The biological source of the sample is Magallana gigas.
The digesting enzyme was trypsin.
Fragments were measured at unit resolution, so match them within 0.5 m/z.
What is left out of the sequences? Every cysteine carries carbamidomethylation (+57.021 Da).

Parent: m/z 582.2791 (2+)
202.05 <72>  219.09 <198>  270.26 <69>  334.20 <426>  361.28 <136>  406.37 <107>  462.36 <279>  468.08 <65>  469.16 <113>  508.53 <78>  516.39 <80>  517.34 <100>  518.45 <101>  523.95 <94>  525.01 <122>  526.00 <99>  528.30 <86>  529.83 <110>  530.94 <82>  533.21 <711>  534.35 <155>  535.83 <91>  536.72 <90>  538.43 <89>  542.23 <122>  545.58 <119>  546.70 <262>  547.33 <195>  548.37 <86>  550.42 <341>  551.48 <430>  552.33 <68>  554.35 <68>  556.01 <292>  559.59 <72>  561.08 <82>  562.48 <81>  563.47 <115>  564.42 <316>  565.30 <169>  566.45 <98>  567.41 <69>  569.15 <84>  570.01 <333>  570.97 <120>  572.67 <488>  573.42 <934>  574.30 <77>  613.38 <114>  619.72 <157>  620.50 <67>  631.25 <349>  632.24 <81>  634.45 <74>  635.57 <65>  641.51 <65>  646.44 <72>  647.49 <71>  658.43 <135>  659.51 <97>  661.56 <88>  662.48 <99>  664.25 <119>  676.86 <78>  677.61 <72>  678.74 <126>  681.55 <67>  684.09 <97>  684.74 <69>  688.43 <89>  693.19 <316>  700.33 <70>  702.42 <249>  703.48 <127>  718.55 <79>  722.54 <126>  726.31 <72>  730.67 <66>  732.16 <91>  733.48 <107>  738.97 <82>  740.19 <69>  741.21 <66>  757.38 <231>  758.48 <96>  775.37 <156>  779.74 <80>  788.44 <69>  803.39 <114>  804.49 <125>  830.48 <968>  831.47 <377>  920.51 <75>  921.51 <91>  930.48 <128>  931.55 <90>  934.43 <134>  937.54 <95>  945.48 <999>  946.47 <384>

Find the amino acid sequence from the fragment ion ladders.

The 2+ precursor ion, m/z 582.2791, has neutral mass 1162.544 Da.

From the C-terminus, the y series, with water plus one proton (19.018) as its origin:
y2 361.28: +342.26 = a gap that may be R + W (this step gives no order)
y3 462.36: +101.08 = T
y4 533.21: +70.85 = A
y5 646.44: +113.23 = L/I
y6 733.48: +87.04 = S
y7 830.48: +97.00 = P
y8 945.48: +115.00 = D
Last y ion to whole peptide (MH+): 218.07 = a gap that may be A + F, or A + M(+15.99), or M + S (this step gives no order)

b series, N-terminal residue first, counted from a proton (1.007):
b2 219.09: +218.08 = a gap that may be A + F, or A + M(+15.99), or M + S (this step gives no order)
b3 334.20: +115.11 = D
b 631.25: +297.05 = a gap that may be C(+57.02) + H (this step gives no order)
b 702.42: +71.17 = A
b 803.39: +100.97 = T
Gap between the last b ion and the whole peptide (MH+, less water): 342.15 = a gap that may be R + W (this step gives no order)

Putting the steps together: <218.08>DPSLAT<342.26>. This is not a full sequence. I and L are not distinguished.

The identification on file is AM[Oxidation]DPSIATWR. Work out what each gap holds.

- AM[Oxidation]: calculated 218.073, observed 218.08
- WR: calculated 342.180, observed 342.26
Whole peptide: calculated 1162.544 Da, measured 1162.544.

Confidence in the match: secure
Fragment ions:
945.48 → y8
830.48 → y7
573.42 → p-H2O 2+
533.21 → y4
334.20 → b3
946.47 → y8 13C
831.47 → y7 13C
631.25 → b6
462.36 → y3
702.42 → b7
219.09 → b2
534.35 → y4 13C
361.28 → y2
703.48 → b7 13C
613.38 → b6-H2O
803.39 → b8
733.48 → y6
632.24 → b6 13C
516.39 → y4-NH3
646.44 → y5